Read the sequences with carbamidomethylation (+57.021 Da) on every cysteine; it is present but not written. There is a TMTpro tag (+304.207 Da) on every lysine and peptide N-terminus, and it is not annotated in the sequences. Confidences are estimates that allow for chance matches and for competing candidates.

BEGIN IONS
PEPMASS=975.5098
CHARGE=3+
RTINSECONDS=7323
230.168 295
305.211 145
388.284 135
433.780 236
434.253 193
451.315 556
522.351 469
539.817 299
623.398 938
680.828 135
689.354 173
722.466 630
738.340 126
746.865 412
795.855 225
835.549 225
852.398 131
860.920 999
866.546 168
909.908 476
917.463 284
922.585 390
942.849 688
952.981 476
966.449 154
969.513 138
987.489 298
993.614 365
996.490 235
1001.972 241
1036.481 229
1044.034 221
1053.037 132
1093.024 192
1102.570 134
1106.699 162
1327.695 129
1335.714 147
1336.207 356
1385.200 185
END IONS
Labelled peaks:
- 451.315: y1
- 522.351: y2
- 623.398: y3
- 722.466: y4
- 835.549: y5
- 922.585: y6
- 993.614: y7
- 1106.699: y8
- 434.253: b1
- 866.546: b2
- 433.780: b2(2+)
- 539.817: b4(2+)
- 680.828: b6(2+)
- 738.340: b7(2+)
- 795.855: b8(2+)
- 852.398: b9(2+)
- 909.908: b10(2+)
- 966.449: b11(2+)
- 1001.972: b12(2+)
- 689.354: b7-H3PO4(2+)
- 746.865: b8-H3PO4(2+)
- 860.920: b10-H3PO4(2+)
- 917.463: b11-H3PO4(2+)
- 952.981: b12-H3PO4(2+)
- 996.490: b13-H3PO4(2+)
- 1036.481: b13-H2O(2+)
- 1053.037: b14-H3PO4(2+)
- 1093.024: b14-H2O(2+)
- 1102.570: b15-H3PO4(2+)
- 942.849: prec-H3PO4(3+)
- 305.211: intact tag
Possible peptides:
#1 EKPDS[+79.9663]DDDLDIASLVTAK (0.99)
Mods: phosphorylation on S5
Formula: C105[13C]21H210N23[15N]6O46P
Error: -5.9 ppm
Explained intensity: 84%
Backbone bonds with an ion: 15 of 17
Protein: Leucine zipper protein 1 (LUZP1, Q86V48)
Protein positions: 655-672
Organism: Homo sapiens

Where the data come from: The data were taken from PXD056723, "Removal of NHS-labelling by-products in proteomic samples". The study's record names Homo sapiens and Bos taurus. Protease used: trypsin. Peptides were fragmented with HCD and the spectra were recorded on Orbitrap Ascend.